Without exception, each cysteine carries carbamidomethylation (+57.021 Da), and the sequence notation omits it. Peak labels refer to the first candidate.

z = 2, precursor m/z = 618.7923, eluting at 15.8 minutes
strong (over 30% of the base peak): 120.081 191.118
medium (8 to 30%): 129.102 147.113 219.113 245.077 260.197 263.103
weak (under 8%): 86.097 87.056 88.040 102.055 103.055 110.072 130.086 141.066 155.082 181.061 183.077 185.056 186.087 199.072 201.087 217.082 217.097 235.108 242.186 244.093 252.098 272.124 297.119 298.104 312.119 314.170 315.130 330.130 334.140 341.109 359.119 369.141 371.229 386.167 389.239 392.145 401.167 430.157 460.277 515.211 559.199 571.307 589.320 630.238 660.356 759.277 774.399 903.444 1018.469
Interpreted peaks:
147.113  y1 +K
260.197  y2 +I
389.239  y3 +E
460.277  y4 +A
589.320  y5 +E
660.356  y6 +A
774.399  y7 +N
903.444  y8 +E
1018.469  y9 +D
219.113  b2 +AF
334.140  b3 +D
129.102  y1-H2O
130.086  y1-NH3
242.186  y2-H2O
371.229  y3-H2O
571.307  y5-H2O
191.118  a2
183.077  internal-AE-H2O
186.087  internal-NA
201.087  internal-AE
217.082  internal-DE-CO
235.108  internal-FD-CO
244.093  internal-EN
245.077  internal-DE
263.103  internal-FD
272.124  internal-AEA
297.119  internal-ENA-H2O
312.119  internal-EAE-H2O
314.170  internal-AEI
315.130  internal-ENA
330.130  internal-EAE
341.109  internal-DEN-H2O
359.119  internal-DEN
386.167  internal-NAEA
392.145  internal-FDE
401.167  internal-AEAE
430.157  internal-DENA
86.097  immonium L/I
87.056  immonium N
88.040  immonium D
102.055  immonium E
120.081  immonium F
Candidate peptides:
1) AFDENAEAEIK (confidence 0.99)
Matched intensity: 94%; Taxon: Vibrio anguillarum; Precursor neutral mass: 1235.570 Da; Order taken from the database: A1-F2

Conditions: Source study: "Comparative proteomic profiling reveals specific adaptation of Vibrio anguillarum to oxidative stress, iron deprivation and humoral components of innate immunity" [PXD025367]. Species of origin: Vibrio anguillarum. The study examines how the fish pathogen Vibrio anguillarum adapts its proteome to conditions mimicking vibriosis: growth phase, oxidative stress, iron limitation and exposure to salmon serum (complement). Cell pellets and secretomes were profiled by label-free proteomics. Cultures in LB with 2% salt (LBs20) at 25°C harvested at several OD600 values or grown in M9va with salmon serum; pellet and secretome separated, bead homogenization, TCA precipitation, trypsin digestion, nanoLC-MS/MS on Ultimate 3000 with Q Exactive. Peptides were produced with trypsin as the protease. The spectra come from Q Exactive, and fragmentation was by HCD.